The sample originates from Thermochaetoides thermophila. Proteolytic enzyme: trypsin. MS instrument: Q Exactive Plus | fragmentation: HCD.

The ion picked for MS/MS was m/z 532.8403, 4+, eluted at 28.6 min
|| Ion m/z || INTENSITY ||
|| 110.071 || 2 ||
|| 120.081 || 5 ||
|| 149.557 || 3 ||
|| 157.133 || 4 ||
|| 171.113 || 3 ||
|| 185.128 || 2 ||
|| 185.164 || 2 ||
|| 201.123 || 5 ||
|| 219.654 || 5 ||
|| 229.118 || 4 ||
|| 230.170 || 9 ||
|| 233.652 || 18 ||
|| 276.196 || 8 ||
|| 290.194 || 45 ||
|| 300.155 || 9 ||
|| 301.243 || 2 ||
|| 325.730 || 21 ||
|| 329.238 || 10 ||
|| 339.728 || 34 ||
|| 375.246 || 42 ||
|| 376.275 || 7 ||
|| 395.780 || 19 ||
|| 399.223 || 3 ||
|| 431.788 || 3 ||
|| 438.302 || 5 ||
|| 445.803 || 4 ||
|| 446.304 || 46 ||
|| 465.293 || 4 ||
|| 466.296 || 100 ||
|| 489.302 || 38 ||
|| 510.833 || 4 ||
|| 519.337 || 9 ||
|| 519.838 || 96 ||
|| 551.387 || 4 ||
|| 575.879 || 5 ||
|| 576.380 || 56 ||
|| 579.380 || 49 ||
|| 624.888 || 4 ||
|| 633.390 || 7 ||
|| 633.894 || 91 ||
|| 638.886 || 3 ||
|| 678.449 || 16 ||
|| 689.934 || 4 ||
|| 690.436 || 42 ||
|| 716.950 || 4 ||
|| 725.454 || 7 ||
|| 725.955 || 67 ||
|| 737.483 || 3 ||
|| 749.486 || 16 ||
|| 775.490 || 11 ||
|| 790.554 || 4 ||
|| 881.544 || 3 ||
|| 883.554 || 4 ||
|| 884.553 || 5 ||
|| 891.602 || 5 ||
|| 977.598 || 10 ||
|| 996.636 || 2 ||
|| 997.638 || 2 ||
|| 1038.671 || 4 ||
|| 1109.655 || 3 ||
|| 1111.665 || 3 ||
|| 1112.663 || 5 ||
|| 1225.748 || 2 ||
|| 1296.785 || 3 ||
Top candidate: (+229.16)-VHLVALDIFTGK(+229.16)K(+229.16) (confident)
Formula: C92[13C]12H173N20[15N]3O23 | Precursor mass error: -3.2 ppm | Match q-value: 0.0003 | Protein match: Eukaryotic translation initiation factor 5A (CTHT_0029800, G0S8G5) | Protein positions: 60-72 | Organism: Chaetomium thermophilum | Measured neutral mass: 2127.332 Da
Peaks accounted for: H immonium (110.071); F immonium (120.081); AL-CO internal (157.133); VA internal (171.113); AL internal (185.128); LD-CO internal (201.123); LD internal (229.118); whole tag (230.170); b2++ (233.652); b3++ (290.194); ALD internal (300.155); a1 (301.243); b1 (329.238); b4++ (339.728); b5++ (375.246); y1 (376.275); y3++ (395.780); VALD internal (399.223); b6++ (431.788); a2 (438.302); y4++ (446.304); b2 (466.296); b7++ (489.302); y5-H2O++ (510.833); y5++ (519.838); a3 (551.387); y6++ (576.380); b3 (579.380); y7-H2O++ (624.888); y7++ (633.894); b4 (678.449); y8++ (690.436); y9-H2O++ (716.950); y9++ (725.955); b5 (749.486); y10++ (775.490); y3 (790.554); y4 (891.602); b7 (977.598); y5 (1038.671)